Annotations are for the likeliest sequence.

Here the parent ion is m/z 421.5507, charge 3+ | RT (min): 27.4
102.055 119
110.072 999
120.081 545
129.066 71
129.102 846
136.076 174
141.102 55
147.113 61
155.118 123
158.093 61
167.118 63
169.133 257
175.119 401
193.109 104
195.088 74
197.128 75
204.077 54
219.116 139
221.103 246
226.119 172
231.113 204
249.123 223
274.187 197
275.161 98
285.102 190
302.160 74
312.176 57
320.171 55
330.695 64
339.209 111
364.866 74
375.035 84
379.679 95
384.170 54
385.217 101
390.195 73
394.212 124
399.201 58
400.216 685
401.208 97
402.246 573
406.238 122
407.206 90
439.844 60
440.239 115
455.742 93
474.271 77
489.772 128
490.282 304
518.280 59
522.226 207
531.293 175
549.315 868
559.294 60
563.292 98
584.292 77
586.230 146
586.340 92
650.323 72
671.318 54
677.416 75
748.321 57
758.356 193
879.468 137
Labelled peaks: 175.119 is y1 | 274.187 is y2 | 402.246 is y3 | 549.315 is y4 | 275.161 is y4++ | 677.416 is y5 | 339.209 is y5++ | 879.468 is y7 | 440.239 is y7++ | 489.772 is y8++ | 563.292 is y9++ | 285.102 is b2 | 384.170 is b3 | 586.230 is b5 | 158.093 is y1-NH3 | 385.217 is y3-NH3 | 330.695 is y5-NH3++ | 531.293 is y9-CH4SO++ | 221.103 is b2-CH4SO | 320.171 is b3-CH4SO | 407.206 is b4-CH4SO | 650.323 is b6-CH4SO | 400.216 is p-CH4SO+++ | 110.072 is immonium H | 120.081 is immonium F
Matches: {"HM[Oxidation]VSDKFQVR": 0.99}
Mods: oxidation on M2 | Monoisotopic mass: 1261.6237 Da | Cleavages seen: 8 of 9 | Source protein: DNA-directed RNA polymerase I subunit RPA2 (POLR1B, Q9H9Y6) | Residues: 1004-1013 | Species: Homo sapiens | Order not shown by the fragments: S4-D5

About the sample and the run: Sample origin: Homo sapiens. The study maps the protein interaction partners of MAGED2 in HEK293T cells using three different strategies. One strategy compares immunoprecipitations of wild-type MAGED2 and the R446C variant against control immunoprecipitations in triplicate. Proteins were digested with trypsin. These are HCD spectra.